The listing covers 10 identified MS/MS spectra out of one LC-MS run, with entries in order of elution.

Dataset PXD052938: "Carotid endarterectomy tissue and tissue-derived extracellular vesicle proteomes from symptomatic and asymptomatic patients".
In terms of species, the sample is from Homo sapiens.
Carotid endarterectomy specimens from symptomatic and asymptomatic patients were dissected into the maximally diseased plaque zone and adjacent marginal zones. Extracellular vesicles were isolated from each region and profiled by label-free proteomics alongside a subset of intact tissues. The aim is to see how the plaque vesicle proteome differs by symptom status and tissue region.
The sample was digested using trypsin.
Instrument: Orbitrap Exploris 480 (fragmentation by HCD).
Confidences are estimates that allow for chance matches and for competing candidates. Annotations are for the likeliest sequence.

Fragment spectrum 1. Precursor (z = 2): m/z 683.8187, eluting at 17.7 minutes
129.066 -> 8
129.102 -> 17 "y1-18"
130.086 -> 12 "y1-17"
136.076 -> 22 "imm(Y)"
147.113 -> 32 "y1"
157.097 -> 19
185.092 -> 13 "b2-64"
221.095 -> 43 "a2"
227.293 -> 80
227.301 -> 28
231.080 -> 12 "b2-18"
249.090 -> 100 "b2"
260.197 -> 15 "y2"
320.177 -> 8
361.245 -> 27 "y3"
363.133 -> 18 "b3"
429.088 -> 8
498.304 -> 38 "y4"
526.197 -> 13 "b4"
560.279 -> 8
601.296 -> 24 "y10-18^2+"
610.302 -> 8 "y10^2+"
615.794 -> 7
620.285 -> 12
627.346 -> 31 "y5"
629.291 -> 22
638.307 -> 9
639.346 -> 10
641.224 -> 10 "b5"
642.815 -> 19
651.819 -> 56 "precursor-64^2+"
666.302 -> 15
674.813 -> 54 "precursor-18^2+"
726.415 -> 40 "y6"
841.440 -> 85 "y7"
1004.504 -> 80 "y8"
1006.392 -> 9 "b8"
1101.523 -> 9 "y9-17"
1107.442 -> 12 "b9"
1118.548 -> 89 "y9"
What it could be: {"M[+15.9949]TNYDVEHTIK": "99%"}
Chemical formula: C58H91N15O21S
Error: -0.5 ppm
Protein: Annexin A6 (ANXA6, P08133)
Neutral mass: 1365.623 Da
Stretches of unproven order: none

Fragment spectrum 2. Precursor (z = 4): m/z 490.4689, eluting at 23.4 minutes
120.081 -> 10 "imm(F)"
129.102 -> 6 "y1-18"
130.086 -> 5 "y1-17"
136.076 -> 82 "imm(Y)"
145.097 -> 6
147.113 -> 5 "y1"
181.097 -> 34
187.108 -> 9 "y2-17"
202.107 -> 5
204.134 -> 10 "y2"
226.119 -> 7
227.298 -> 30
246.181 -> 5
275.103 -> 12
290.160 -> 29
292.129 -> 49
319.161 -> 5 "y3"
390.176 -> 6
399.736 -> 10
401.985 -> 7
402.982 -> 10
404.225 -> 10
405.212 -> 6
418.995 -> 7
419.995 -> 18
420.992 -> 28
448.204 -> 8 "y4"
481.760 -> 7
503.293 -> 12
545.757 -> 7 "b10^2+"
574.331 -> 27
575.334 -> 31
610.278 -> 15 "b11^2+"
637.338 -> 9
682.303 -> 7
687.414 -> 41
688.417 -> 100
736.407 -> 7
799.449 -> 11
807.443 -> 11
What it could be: {"GTFAHRDFSAEYEEDGK": "90%"}
Chemical formula: C85H119N23O31
Error: +1.2 ppm
Protein: Apolipoprotein B-100 (APOB, P04114)
Neutral mass: 1957.846 Da
Stretches of unproven order: G1-A10, Y12-E13
Another precursor seems to contribute: YQLAVTQR/2 at m/z 489.77, with b2 292.129, y3 404.225, b3 405.212, y4 503.293, y5 574.331, y6 687.414

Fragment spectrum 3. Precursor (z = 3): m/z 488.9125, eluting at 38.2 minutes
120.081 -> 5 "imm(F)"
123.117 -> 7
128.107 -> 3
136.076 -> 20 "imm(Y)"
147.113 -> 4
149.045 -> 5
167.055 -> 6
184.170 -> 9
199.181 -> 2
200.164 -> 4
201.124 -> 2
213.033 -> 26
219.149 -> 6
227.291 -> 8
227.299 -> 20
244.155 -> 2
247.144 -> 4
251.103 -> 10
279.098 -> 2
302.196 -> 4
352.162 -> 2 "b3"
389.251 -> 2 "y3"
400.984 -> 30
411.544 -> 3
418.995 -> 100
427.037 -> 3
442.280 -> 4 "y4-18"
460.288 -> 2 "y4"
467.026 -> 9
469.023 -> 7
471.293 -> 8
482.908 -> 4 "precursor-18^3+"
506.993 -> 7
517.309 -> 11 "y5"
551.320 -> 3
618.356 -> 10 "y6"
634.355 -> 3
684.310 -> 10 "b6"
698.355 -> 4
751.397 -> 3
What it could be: {"DVHFNAYTGATIR": "99%"}
Chemical formula: C65H97N19O20
Error: -0.0 ppm
Protein: Ecto-ADP-ribosyltransferase 4 (ART4, Q93070)
Neutral mass: 1463.716 Da
Stretches of unproven order: D1-H3, F4-A6, T11-R13

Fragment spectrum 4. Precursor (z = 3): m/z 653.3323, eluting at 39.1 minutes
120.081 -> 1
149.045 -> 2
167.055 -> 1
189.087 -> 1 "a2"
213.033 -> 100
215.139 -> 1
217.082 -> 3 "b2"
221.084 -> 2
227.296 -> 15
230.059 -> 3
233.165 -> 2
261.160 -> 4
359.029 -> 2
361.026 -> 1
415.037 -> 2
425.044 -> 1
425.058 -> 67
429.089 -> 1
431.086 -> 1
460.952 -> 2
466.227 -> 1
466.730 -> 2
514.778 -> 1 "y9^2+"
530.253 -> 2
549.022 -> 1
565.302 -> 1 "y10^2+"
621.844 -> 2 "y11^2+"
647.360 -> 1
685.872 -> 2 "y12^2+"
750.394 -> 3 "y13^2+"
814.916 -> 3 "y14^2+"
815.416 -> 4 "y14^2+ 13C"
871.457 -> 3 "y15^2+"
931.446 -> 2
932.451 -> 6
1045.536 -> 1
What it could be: {"SELEEQLTPVAEETRAR": "90%"}
Chemical formula: C81H136N24O32
Error: -0.1 ppm
Protein: Apolipoprotein E (APOE, P02649)
Neutral mass: 1956.975 Da
Stretches of unproven order: S1-E2, P9-R17

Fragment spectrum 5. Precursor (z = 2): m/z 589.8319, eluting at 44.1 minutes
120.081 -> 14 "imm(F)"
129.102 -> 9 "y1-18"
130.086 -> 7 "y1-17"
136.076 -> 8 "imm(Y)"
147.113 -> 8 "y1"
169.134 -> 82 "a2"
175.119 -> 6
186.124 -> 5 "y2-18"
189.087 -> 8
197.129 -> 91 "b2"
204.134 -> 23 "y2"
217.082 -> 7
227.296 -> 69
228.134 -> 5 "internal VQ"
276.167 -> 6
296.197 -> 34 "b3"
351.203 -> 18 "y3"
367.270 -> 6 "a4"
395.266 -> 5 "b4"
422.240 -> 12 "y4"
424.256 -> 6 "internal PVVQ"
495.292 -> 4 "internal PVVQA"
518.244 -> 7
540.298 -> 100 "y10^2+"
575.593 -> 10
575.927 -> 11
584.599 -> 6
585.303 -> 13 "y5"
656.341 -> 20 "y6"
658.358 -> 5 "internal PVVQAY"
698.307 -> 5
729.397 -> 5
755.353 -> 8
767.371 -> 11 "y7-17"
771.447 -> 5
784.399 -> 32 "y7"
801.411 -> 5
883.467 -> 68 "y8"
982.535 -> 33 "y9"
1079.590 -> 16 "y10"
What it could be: {"VPVVQAYAFGK": "99%"}
Chemical formula: C57H87N13O14
Error: -0.3 ppm
Protein: 5'-nucleotidase (NT5E, P21589)
Neutral mass: 1177.649 Da
Stretches of unproven order: none

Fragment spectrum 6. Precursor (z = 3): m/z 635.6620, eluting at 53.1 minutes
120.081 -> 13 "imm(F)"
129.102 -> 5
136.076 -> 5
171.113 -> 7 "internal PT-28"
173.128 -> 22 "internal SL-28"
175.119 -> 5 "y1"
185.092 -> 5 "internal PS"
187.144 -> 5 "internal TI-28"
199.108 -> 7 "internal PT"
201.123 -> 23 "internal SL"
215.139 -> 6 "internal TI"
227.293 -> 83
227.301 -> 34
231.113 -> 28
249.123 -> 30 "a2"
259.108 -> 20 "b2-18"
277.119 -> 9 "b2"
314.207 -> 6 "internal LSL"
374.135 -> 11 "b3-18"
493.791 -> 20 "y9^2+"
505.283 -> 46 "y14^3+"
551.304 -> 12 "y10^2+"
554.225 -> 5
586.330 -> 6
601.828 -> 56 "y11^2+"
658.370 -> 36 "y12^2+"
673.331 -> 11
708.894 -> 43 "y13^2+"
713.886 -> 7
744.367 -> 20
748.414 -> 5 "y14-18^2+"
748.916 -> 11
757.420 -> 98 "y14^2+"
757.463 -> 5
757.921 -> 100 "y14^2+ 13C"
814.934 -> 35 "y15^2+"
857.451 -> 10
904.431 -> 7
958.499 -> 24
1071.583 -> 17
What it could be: {"EFDPTITDASLSLPSRR": "99%"}
Chemical formula: C82H133N23O29
Error: +0.1 ppm
Protein: Caldesmon (CALD1, Q05682)
Neutral mass: 1903.964 Da
Stretches of unproven order: E1-F2, A9-R16

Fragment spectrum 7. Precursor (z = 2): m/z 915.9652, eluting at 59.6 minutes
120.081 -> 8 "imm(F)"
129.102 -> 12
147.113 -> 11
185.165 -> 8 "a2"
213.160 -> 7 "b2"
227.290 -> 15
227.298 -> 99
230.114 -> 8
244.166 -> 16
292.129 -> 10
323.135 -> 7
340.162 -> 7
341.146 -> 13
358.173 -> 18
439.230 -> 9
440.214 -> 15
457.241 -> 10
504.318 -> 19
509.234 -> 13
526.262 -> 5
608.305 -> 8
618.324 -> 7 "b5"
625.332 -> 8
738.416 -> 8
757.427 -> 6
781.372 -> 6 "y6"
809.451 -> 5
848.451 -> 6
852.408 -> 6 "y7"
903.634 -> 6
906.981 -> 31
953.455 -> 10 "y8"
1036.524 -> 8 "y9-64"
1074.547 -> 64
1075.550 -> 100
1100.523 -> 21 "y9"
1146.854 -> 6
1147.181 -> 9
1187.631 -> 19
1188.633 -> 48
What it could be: {"LVYQNIFTAM[+15.9949]QAM[+15.9949]IR": "90%"}
Chemical formula: C81H131N21O23S2
Error: -0.5 ppm
Neutral mass: 1829.916 Da
Stretches of unproven order: L1-V2, Y3-N5, M10-R15
Another precursor seems to contribute: QTQVSVLPEGGETPLFK/2 at m/z 915.49, with y1 147.113, b2 230.114, b3 358.173, b4 457.241, y4 504.318, y8 848.451, y10 1074.547, y11 1187.631

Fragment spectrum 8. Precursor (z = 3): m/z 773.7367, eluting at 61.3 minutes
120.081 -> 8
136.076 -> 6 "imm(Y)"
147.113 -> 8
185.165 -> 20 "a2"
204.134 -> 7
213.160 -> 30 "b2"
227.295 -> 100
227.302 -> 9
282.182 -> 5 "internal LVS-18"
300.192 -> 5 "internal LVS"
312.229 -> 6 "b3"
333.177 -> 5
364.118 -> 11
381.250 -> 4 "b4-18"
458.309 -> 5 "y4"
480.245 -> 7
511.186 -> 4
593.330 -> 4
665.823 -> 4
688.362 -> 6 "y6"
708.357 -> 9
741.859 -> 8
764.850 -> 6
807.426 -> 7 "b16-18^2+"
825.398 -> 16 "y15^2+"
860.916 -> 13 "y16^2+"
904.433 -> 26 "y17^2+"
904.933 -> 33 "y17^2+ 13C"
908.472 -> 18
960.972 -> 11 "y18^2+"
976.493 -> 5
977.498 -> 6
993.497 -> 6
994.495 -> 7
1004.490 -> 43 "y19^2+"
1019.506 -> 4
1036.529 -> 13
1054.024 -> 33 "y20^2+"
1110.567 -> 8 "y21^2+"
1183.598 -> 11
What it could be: {"VLVSLSAGGRDEGNYLDDALVR": "90%"}
Chemical formula: C99H163N29O35
Error: +0.7 ppm
Protein: Annexin A4 (ANXA4, P09525)
Neutral mass: 2318.188 Da
Stretches of unproven order: G8-L16, A19-R22
Another precursor seems to contribute: TDM[+15.9949]FQTVDLFEGK/2 at m/z 773.86, with y1 147.113, y2 204.134, y3 333.177, b3 364.118, y4 480.245, b4 511.186, y5 593.330, y6 708.357, y8 908.472, y9 1036.529, y10 1183.598

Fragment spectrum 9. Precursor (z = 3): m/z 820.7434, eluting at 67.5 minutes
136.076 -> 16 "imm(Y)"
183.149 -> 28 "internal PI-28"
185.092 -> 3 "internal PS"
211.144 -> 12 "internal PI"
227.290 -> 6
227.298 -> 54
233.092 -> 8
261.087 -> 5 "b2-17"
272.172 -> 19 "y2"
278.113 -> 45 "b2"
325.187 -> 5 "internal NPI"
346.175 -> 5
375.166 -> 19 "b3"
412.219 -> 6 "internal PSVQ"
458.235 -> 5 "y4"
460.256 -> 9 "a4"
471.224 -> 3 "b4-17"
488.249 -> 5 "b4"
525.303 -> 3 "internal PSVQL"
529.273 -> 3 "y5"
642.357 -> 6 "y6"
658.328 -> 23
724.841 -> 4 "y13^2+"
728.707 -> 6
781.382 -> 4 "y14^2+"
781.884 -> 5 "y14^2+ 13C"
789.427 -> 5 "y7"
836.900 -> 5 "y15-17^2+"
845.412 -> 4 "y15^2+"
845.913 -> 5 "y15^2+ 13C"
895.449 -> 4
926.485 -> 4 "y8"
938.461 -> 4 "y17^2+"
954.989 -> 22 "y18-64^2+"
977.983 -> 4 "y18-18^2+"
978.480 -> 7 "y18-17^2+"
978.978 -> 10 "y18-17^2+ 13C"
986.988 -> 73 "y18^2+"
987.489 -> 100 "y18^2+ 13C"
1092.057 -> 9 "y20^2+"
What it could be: {"YNPIPSVQLM[+15.9949]GNGFHFLAGEPR": "99%"}
Chemical formula: C112H166N30O31S
Error: +1.1 ppm
Protein: Complement component C6 (C6, P13671)
Neutral mass: 2459.208 Da
Stretches of unproven order: Y1-N2, S6-V7, M10-F14, G19-E20, P21-R22

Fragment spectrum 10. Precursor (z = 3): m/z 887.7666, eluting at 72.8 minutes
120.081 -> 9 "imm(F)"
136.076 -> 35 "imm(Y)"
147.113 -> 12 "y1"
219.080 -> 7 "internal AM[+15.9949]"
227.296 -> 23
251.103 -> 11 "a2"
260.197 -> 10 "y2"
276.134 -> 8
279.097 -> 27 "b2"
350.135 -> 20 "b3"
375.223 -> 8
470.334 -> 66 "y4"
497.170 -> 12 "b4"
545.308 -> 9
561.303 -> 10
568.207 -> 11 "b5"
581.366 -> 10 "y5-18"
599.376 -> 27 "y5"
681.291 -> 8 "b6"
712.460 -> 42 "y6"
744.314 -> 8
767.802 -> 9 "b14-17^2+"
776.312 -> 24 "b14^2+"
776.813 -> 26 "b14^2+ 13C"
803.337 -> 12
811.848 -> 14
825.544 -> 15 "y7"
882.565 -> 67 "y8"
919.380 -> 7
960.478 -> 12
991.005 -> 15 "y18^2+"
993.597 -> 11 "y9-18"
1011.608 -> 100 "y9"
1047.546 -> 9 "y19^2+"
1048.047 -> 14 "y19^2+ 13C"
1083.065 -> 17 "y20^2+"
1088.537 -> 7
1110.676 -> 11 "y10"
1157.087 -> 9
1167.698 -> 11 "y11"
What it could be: {"YDAM[+15.9949]ALGNHEFDNGVEGLIEPLLK": "99%"}
Chemical formula: C118H181N29O39S
Error: -0.5 ppm
Protein: 5'-nucleotidase (NT5E, P21589)
Neutral mass: 2660.278 Da
Stretches of unproven order: Y1-D2, G7-N13, P21-L22
Another precursor seems to contribute: GLFQVVSGGM[+15.9949]VLQLQQGDQVWVEK/3 at m/z 887.79, with y3 375.223, b5 545.308, y4 561.303, y8 960.478, y9 1088.537